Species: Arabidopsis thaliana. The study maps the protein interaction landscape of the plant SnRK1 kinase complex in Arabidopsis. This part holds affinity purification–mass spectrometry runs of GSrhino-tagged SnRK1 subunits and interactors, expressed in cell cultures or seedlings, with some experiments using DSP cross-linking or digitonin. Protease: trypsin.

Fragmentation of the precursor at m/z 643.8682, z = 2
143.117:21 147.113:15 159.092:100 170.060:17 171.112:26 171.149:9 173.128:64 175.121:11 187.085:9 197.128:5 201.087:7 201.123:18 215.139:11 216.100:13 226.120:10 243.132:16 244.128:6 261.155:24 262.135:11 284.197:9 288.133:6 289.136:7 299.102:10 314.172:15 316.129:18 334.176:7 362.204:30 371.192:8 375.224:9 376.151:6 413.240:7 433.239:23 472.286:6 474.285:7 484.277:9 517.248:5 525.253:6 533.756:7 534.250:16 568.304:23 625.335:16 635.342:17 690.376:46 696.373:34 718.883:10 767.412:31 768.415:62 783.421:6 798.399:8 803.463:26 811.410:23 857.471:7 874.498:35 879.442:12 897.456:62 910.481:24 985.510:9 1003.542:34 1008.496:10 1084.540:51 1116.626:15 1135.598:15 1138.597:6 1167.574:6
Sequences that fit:
1. AVIEALGSALTNK [very strong, 99%]
Elemental formula: C56H99N15O19; Theoretical neutral mass: 1285.7242 Da; Mass error: -1.8 ppm; Matched intensity: 28%; Bond coverage: 8 of 12; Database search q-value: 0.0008; Observed mass: 1285.722 Da; Cleavage: one end was not made by the enzyme; Order not shown by the fragments: A1-V2, G7-L10
Annotation: 143.117 (a2), 147.113 (y1), 171.112 (b2), 244.128 (y2-NH3), 261.155 (y2), 284.197 (b3), 314.172 (int. IEA), 362.204 (y3), 371.192 (int. EALG), 413.240 (b4), 484.277 (b5), 690.376 (y7), 803.463 (y8), 857.471 (y9-NH3), 874.498 (y9), 1003.542 (y10), 1116.626 (y11)